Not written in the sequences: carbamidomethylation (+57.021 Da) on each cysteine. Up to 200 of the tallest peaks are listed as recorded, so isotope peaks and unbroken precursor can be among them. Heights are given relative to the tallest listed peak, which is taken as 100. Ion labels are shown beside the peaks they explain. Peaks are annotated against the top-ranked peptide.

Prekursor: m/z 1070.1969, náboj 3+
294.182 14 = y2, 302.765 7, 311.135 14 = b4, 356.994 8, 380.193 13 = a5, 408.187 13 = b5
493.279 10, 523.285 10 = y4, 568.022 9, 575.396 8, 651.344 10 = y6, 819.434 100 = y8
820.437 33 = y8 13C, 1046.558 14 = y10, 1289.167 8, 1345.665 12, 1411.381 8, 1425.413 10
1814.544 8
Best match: [Gln->pyro-Glu]-QAGAPLTVETTHHYLSLCAENIPAGATQFK (prob. 0.60)
Measured neutral mass: 3207.569 Da

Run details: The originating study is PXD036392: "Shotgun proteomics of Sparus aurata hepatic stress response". Sample origin: Sparus aurata. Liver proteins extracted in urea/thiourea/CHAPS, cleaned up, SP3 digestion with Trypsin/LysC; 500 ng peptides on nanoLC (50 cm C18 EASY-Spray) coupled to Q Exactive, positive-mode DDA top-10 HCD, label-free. Recorded for this sample: material: liver; trial: net handling; time: 45 days. The enzyme used for digestion was trypsin. The spectra were recorded on Q Exactive.